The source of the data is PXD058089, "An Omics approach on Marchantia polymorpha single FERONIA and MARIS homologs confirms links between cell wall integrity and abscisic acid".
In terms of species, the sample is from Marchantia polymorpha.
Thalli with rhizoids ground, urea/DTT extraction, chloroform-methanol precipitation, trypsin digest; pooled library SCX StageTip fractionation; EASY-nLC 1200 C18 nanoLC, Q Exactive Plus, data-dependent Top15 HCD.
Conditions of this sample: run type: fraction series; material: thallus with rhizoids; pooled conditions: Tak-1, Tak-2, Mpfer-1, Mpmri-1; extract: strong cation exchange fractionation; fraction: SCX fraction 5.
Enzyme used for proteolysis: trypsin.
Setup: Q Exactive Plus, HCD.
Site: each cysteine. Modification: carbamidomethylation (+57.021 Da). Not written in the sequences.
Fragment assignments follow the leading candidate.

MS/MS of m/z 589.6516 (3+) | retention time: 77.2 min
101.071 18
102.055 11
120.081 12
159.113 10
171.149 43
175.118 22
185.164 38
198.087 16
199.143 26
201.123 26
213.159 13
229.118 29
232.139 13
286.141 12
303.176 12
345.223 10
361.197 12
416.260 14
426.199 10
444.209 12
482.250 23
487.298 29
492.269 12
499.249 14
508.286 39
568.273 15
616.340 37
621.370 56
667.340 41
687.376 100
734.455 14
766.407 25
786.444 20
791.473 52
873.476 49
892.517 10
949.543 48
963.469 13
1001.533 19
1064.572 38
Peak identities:
687.38 → y6
873.48 → y8
171.15 → a2
667.34 → b7
616.34 → y5
487.30 → y4
199.14 → b2
766.41 → b8
175.12 → y1
786.44 → y7
1001.53 → y9
101.07 → Imm-Q
499.25 → b5
416.26 → y3
303.18 → y2
492.27 → y9-18^2+
102.06 → Imm-E
Candidates, best first:
1) VVGQDPAVQSVAEAIQR (99%)
Modifications: none
Elemental formula: C75H127N23O26
Precursor error: +0.4 ppm
Share of listed intensity explained: 48%
Bonds covered: 12 of 16
From protein: Clp R domain-containing protein (AXG93_2528s1600, A0A176WPN8)
Protein positions: 680-696
Protein's organism: Marchantia polymorpha
Precursor neutral mass: 1765.933 Da
Order not shown by the fragments: G3-D5, P6-A7